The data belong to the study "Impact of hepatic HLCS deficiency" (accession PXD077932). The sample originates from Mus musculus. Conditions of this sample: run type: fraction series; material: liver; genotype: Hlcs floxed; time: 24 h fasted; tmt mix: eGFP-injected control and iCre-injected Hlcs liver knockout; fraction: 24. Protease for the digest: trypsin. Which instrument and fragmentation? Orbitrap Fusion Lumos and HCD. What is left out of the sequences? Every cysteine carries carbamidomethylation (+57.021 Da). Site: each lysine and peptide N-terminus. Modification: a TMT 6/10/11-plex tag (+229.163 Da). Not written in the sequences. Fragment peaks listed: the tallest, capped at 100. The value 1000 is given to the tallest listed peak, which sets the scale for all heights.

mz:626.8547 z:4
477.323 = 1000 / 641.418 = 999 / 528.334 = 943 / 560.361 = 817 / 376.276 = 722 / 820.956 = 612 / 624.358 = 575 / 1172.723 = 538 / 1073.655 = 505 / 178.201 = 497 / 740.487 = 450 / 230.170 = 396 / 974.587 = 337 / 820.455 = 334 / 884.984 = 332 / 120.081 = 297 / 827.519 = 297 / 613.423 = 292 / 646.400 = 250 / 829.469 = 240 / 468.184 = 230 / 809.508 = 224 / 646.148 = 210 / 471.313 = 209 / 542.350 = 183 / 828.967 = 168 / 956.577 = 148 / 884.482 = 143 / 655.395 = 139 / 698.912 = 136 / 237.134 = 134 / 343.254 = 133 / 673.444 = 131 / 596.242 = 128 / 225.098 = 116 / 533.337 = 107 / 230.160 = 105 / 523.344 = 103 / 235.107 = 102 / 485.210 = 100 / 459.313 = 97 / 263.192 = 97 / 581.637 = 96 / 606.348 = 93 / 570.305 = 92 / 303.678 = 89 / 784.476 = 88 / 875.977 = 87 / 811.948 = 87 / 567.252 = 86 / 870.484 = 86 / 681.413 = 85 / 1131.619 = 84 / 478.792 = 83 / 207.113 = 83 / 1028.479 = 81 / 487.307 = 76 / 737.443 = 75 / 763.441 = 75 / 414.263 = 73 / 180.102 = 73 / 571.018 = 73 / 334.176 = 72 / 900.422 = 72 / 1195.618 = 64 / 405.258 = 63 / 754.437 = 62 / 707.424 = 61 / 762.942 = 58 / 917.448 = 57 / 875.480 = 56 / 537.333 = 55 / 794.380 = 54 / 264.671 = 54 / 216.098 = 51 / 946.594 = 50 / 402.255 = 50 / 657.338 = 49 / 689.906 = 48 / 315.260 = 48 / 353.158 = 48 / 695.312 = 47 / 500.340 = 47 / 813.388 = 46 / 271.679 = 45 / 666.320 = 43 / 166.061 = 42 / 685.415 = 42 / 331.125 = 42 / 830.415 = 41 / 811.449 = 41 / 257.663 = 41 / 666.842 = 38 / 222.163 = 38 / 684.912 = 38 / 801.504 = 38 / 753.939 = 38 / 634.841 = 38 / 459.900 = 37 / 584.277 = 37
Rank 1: LQGLVSFVVHSQDQIM[Oxidation]TK
Est. probability: 99%
Mods: oxidation on M16 | Chemical formula: C106[13C]8H188N26[15N]2O32S | Calculated mass: 2503.3874 Da | Explained intensity: 74% | Cleavages seen: 17 of 17 | Protein match: Glycine N-acyltransferase (Glyat, Q91XE0) | Observed mass: 2503.390 Da
Peak annotations: y1 at 376.28 | y2 at 477.32 | y3 at 624.36 | y4 at 737.44 | y8 at 1195.62 | y9^2 at 666.84 | b1 at 343.25 | b2 at 471.31 | b3 at 528.33 | b4 at 641.42 | b5 at 740.49 | b6 at 827.52 | b7 at 974.59 | b8 at 1073.66 | b9 at 1172.72 | b10^2 at 655.40 | b11^2 at 698.91 | b12^2 at 762.94 | b13^2 at 820.46 | b14^2 at 884.48 | y2-H2O at 459.31 | y2-H2O^2 at 230.16 | y3-CH4SO at 560.36 | y3-H2O at 606.35 | y3-H2O^2 at 303.68 | y4-CH4SO at 673.44 | y5-CH4SO at 801.50 | y8-CH4SO at 1131.62 | y9-CH4SO^2 at 634.84 | b6-H2O at 809.51 | b7-H2O at 956.58 | b11-H2O^2 at 689.91 | b12-H2O^2 at 753.94 | b13-H2O^2 at 811.45 | b13-NH3^2 at 811.95 | b14-H2O^2 at 875.48 | b14-NH3^2 at 875.98 | a1 at 315.26 | a3 at 500.34 | a4 at 613.42 | a7 at 946.59 | SF-CO internal at 207.11 | SQ internal at 216.10 | HS internal at 225.10 | SF internal at 235.11 | VH internal at 237.13 | SQD internal at 331.13 | VSF internal at 334.18 | HSQ internal at 353.16 | HSQD internal at 468.18 | immonium F at 120.08 | whole tag at 230.17 | b12-H2O^2 13C at 754.44 | b12^2 13C at 763.44 | b13^2 13C at 820.96